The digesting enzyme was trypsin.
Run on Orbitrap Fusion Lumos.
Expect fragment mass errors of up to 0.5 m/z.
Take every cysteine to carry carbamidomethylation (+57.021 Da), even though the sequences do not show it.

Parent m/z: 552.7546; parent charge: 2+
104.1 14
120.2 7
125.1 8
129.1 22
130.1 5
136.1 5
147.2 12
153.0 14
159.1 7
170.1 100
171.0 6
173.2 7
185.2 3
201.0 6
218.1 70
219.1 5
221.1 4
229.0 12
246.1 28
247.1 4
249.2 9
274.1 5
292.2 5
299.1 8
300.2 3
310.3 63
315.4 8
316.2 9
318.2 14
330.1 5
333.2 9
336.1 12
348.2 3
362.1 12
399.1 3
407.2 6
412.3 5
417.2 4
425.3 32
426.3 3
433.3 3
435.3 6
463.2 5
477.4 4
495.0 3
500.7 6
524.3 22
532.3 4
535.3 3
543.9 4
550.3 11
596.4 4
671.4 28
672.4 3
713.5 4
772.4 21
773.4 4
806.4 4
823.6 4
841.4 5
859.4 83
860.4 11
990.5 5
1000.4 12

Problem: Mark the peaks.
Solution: 859.4 y7, 218.1 a2, 310.3 y2, 425.3 y3, 246.1 b2, 671.4 y5, 129.1 y1-H2O, 524.3 y4, 772.4 y6, 104.1 imm. M, 147.2 y1, 229.0 b2-NH3, 336.1 y5++, 860.4 y7 isotope, 333.2 b3, 316.2 b3-NH3, 120.2 imm. F, 407.2 y3-H2O, 292.2 y2-H2O, 841.4 y7-H2O, 990.5 y8, 136.1 imm. Y, 773.4 y6 isotope, 417.2 b4-NH3, 543.9 precursor-H2O++, 672.4 y5 isotope, 426.3 y3 isotope

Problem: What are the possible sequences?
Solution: NMSTFVDYK [confident, 99%]

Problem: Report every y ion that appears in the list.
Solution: y1, y2, y3, y4, y5, y6, y7 and y8.

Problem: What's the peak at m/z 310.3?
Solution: The ion y2 gives the peak at m/z 310.3; it corresponds to the last 2 residues (YK), charge 1+.

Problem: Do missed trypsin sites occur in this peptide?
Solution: None present.

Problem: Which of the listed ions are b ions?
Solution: b2 and b3.